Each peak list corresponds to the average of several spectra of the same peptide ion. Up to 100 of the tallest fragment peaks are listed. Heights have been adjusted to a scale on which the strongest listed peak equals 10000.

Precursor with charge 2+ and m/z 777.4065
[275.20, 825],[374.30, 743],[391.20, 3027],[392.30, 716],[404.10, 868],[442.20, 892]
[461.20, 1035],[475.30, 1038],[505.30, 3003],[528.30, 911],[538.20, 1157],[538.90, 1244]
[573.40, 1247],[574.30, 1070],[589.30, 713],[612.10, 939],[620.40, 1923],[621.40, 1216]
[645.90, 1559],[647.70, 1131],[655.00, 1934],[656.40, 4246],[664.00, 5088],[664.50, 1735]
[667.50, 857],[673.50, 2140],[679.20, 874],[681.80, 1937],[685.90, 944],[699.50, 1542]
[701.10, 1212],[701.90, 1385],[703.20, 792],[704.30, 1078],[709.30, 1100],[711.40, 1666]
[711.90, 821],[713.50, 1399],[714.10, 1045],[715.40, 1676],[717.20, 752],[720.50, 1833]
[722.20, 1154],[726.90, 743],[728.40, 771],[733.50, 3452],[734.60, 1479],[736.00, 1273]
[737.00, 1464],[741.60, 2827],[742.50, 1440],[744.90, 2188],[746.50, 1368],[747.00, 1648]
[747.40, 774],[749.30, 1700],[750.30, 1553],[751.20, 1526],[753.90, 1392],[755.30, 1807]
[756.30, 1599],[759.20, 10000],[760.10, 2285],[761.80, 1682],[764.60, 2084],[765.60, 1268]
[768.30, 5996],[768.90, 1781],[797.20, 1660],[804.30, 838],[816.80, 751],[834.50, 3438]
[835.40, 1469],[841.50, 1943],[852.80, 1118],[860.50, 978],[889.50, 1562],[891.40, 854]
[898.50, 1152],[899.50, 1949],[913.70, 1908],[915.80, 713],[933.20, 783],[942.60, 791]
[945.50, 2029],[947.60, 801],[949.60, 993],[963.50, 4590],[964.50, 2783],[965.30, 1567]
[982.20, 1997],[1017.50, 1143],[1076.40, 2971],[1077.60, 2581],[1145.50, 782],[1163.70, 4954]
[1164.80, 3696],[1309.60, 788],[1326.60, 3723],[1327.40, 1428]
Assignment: NLYSIETIDTEKK
ID confidence: 99%
Molecular formula: C68H112N16O25 | Theoretical neutral mass: 1552.7985 Da | Explained intensity: 39% | Bonds covered: 10 of 12 | Protein: Pyridoxal phosphate homeostasis protein (SPAC644.09, Q9P6Q1) | Position in protein: 89-101
Peak identities:
m/z 275.20: y2
m/z 374.30: b3-NH3
m/z 391.20: b3
m/z 392.30: b3 M+1
m/z 404.10: y3
m/z 461.20: b4-NH3
m/z 505.30: y4
m/z 538.90: y9(2+)
m/z 620.40: y5
m/z 664.00: y11(2+)
m/z 703.20: b6-NH3
m/z 720.50: b6 or y12(2+)
m/z 733.50: y6
m/z 734.60: y6 M+1
m/z 768.30: prec-H2O(2+)
m/z 804.30: b7-NH3
m/z 834.50: y7
m/z 835.40: y7 M+1
m/z 945.50: y8-H2O
m/z 963.50: y8
m/z 964.50: y8 M+1
m/z 1076.40: y9
m/z 1077.60: y9 M+1
m/z 1145.50: y10-H2O
m/z 1163.70: y10
m/z 1164.80: y10 M+1
m/z 1309.60: y11-NH3
m/z 1326.60: y11
m/z 1327.40: y11 M+1

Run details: Biological source: Schizosaccharomyces pombe. Precursors were fragmented using CID. Fragments were measured at unit resolution, so match them within 0.5 m/z.